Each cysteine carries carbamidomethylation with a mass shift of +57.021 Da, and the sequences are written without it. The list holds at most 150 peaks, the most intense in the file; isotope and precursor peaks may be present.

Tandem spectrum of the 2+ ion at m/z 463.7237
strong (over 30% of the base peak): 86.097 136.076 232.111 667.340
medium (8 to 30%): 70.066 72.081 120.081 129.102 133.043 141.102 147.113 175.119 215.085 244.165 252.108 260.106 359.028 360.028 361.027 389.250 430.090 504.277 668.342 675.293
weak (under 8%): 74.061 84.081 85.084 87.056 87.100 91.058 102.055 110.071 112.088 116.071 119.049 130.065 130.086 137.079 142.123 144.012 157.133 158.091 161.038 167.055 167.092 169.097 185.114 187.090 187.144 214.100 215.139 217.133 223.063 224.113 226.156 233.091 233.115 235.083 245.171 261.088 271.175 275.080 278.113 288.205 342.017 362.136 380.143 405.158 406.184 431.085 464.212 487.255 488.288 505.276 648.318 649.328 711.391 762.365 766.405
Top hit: CVYDTIR
Reliability: secure
Modifications: only the fixed ones; Elemental formula: C39H63N11O13S; Precursor error: +0.1 ppm; Matched intensity: 60%; Bonds covered: 6 of 6; From protein: Metalloendopeptidase (DPMN_149958, A0A9D4FCS7); Location: 1157-1163; Protein's organism: Dreissena polymorpha; Observed mass: 925.433 Da; Order not shown by the fragments: none
What each peak is:
72.08: imm(V)
74.06: imm(T)
86.10: imm(L/I)
87.10: imm(L/I) M+1
112.09: imm(R-NH3)
133.04: a1
136.08: imm(Y)
137.08: imm(Y) M+1
158.09: y1-NH3
175.12: y1
187.14: int(TI-CO)
215.14: int(TI)
232.11: a2
233.12: a2 M+1
260.11: b2
271.18: y2-NH3
288.21: y2
362.14: int(YDT-H2O)
380.14: int(YDT)
389.25: y3
405.16: b3-H2O
487.26: y4-NH3
504.28: y4
505.28: y4 M+1
667.34: y5
668.34: y5 M+1
766.41: y6

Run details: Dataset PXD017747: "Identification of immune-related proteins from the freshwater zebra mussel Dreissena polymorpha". Species of origin: Dreissena polymorpha. The proteins underwent trypsin digestion. Recorded on Q Exactive HF.